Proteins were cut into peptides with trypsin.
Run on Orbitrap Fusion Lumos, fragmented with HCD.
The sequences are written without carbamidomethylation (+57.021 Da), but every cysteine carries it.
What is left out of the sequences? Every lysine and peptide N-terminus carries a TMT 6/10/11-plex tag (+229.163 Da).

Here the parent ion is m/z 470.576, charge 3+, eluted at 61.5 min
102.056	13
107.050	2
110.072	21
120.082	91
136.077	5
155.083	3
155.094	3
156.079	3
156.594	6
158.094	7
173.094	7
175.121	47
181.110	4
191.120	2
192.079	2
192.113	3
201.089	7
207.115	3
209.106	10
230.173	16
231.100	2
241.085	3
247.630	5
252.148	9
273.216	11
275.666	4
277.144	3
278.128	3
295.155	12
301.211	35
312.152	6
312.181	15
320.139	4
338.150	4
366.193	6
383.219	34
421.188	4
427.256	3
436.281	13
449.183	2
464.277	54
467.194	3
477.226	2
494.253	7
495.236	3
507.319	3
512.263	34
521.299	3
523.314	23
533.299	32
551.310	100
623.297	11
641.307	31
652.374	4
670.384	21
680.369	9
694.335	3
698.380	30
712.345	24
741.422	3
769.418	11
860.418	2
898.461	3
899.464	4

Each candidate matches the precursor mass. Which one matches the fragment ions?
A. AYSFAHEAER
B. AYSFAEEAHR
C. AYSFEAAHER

AYSFAEEAHR, choice B. Matches (b and y ions) = 8 for A, 14 for B and 8 for C.

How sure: 0.99
Matched peaks: 102.056 imm. E, 110.072 imm. H, 120.082 imm. F, 136.077 imm. Y, 156.594 y2++, 158.094 y1-NH3, 173.094 int. AE-CO, 175.121 y1, 181.110 int. AH-CO, 192.113 y3++, 201.089 int. AE, 209.106 int. AH, 230.173 whole tag, 247.630 y4-H2O++, 273.216 a1, 295.155 y2-NH3, 301.211 b1, 312.152 y5-H2O++, 312.181 y2, 320.139 int. EAH-H2O, 338.150 int. EAH, 366.193 y3-NH3, 383.219 y3, 436.281 a2, 464.277 b2, 467.194 int. EEAH, 494.253 y4-H2O, 495.236 y4-NH3, 512.263 y4, 523.314 a3, 533.299 b3-H2O, 551.310 b3, 623.297 y5-H2O, 641.307 y5, 670.384 a4, 680.369 b4-H2O, 694.335 y6-H2O, 698.380 b4, 712.345 y6, 741.422 a5, 769.418 b5, 898.461 b6, 899.464 b6 isotope